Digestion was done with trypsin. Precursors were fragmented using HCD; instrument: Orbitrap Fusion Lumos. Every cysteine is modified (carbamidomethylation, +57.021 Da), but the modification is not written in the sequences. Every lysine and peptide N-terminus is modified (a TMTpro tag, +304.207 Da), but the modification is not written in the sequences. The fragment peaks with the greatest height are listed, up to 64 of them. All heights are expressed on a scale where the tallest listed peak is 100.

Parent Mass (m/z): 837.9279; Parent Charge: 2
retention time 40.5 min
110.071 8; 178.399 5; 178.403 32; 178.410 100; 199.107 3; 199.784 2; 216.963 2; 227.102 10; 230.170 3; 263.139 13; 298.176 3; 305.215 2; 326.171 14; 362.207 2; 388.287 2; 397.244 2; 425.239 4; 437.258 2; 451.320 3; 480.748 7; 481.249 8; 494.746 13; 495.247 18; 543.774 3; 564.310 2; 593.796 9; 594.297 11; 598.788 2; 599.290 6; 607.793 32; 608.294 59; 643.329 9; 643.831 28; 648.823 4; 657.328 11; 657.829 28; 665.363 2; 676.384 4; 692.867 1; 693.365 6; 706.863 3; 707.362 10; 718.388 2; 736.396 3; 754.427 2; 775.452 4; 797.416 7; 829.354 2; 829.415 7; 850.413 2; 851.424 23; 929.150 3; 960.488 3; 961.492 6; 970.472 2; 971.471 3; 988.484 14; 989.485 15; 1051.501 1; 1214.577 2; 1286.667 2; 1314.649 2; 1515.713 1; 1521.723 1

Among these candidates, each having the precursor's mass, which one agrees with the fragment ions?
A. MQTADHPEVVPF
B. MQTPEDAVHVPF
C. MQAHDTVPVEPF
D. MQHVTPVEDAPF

MQTADHPEVVPF, listed as A. Per candidate, the matched b and y ions number 12 for A, 6 for B, 5 for C and 3 for D.

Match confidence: 0.99
Explained peaks: 607.793 [b8(2+)]; 851.424 [b5]; 989.485 [b6 M+1]; 988.484 [b6]; 326.171 [internal PEV]; 494.746 [b6(2+)]; 263.139 [y2]; 657.328 [b9(2+)]; 110.071 [H immonium]; 829.415 [p-NH3(2+)]; 425.239 [internal PEVV]; 736.396 [b4]; 960.488 [a6]; 706.863 [b10(2+)]; 665.363 [b3]; 564.310 [b2]; 1214.577 [b8]; 970.472 [b6-H2O]; 362.207 [y3]; 598.788 [b8-H2O(2+)]; 305.215 [cleaved tag]; 718.388 [b4-H2O]